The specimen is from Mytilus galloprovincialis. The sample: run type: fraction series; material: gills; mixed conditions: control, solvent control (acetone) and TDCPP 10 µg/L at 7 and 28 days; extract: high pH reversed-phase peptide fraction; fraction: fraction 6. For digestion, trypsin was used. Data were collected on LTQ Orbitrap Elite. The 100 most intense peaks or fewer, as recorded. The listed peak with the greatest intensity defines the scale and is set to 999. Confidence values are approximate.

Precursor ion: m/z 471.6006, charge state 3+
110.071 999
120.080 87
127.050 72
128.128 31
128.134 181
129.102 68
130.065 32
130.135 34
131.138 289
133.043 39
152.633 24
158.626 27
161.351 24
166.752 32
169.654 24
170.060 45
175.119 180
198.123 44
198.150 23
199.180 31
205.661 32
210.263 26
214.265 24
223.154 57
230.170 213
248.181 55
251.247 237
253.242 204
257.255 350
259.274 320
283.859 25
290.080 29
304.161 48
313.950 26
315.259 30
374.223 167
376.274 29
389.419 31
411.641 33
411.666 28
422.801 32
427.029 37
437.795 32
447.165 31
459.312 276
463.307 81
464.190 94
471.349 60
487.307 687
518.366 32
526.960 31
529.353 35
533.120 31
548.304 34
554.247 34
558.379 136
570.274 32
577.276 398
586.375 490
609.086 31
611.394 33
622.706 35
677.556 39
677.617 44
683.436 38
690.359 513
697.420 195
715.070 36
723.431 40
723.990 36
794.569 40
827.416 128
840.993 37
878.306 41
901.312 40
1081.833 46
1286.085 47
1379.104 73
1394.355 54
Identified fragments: 110.07 is H immonium; 128.13 is reporter ion; 128.13 is reporter ion; 130.14 is reporter ion; 131.14 is reporter ion; 133.04 is C(cam) immonium; 175.12 is y1; 230.17 is intact tag; 290.08 is internal C(+57.02)E; 304.16 is y2; 374.22 is b2; 447.17 is y3-17; 459.31 is a3; 464.19 is y3; 487.31 is b3; 558.38 is a4; 577.28 is y4; 586.38 is b4; 690.36 is y5; 723.43 is b5; 827.42 is y6
Peptide: (+229.16)-SGLVHLIC(+57.02)ER
Conf.: almost certain
Precursor mass error: -0.6 ppm
Bonds covered: 8 of 9
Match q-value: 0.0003
Source protein: Protein transport protein SEC24 (MGAL_10B011576, A0A8B6CK18)
Residues: 581-590
Organism: Mytilus galloprovincialis
Residues whose order the peaks leave open: S1-G2